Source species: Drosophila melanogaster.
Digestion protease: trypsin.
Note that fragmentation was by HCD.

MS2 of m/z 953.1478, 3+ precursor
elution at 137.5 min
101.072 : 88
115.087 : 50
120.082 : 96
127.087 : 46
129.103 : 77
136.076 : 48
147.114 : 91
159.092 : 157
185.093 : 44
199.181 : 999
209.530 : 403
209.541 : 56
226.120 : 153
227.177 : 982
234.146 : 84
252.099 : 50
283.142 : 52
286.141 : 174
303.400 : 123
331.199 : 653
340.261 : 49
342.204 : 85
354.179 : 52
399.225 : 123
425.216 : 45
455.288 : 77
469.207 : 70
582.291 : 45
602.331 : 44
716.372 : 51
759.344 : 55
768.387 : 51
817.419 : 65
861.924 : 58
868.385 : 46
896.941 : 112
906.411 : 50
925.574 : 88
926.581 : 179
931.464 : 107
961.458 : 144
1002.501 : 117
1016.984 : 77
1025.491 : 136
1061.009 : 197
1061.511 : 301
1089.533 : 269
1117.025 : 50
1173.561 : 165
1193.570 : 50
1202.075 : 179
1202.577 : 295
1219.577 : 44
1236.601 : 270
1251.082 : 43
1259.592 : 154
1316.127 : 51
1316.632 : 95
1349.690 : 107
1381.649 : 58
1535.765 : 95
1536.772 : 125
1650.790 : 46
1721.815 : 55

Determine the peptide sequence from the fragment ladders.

The precursor is at m/z 953.1478, its charge is 3+, and its neutral mass is 2856.422 Da.

y ions, from the C-terminus, starting at water plus a proton (19.018):
y1 147.114: +128.096 = K
y2 234.146: +87.032 = S
y3 331.199: +97.053 = P
y5 602.331: +271.132 = a gap (could be D + R, in either order)
y6 716.372: +114.041 = N
y7 817.419: +101.047 = T
y8 931.464: +114.045 = N
y9 1002.501: +71.037 = A
y10 1089.533: +87.032 = S
y11 1236.601: +147.068 = F
y12 1349.690: +113.089 = L/I
y13 1535.765: +186.075 = W
y14 1650.790: +115.025 = D
Subtract the last y ion from the whole peptide (MH+): 1206.64 = a gap, left open

b series from the N-terminal end, starting value H+ (1.007):
b2 227.177: +226.170 = perhaps L/I + L/I
b3 340.261: +113.084 = L/I
b4 455.288: +115.027 = D

The complement of y 1650.790 lies 752.36 from b 455.288: a gap, left open

These steps get as far as <226.170>LD<752.36>DWLFSANTN<271.132>PSK, leaving the gaps open. Any L could be I.

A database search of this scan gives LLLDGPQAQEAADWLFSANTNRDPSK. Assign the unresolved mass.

226.170: LL, 226.168 by calculation
752.36: GPQAQEAA, 752.345 by calculation
271.132: RD, 271.128 by calculation
Total: 2856.404 Da calculated, 2856.422 Da from the precursor.

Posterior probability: 0.99
Matched peaks: Q immonium = 101.072; F immonium = 120.082; y1-H2O = 129.103; y1 = 147.114; W immonium = 159.092; PS internal = 185.093; a2 = 199.181; PQ internal = 226.120; b2 = 227.177; y2 = 234.146; GPQ internal = 283.142; LDG internal = 286.141; y3 = 331.199; b3 = 340.261; LLD internal = 342.204; GPQA internal = 354.179; LLDG internal = 399.225; PQAQ internal = 425.216; b4 = 455.288; y5 = 602.331; y6 = 716.372; y13^2 = 768.387; y7 = 817.419; y16^2 = 896.941; y8 = 931.464; y17^2 = 961.458; y9 = 1002.501; y18-NH3^2 = 1016.984; y18^2 = 1025.491; y19^2 = 1061.009; y19^2+i = 1061.511; y10 = 1089.533; y21^2 = 1173.561; y22-NH3^2 = 1193.570; y22^2 = 1202.075; y22^2+i = 1202.577; y11-NH3 = 1219.577; y11 = 1236.601; y23-NH3^2 = 1251.082; y23^2 = 1259.592; y24^2 = 1316.127; y24^2+i = 1316.632; y12 = 1349.690; y13 = 1535.765; y13+i = 1536.772; y14 = 1650.790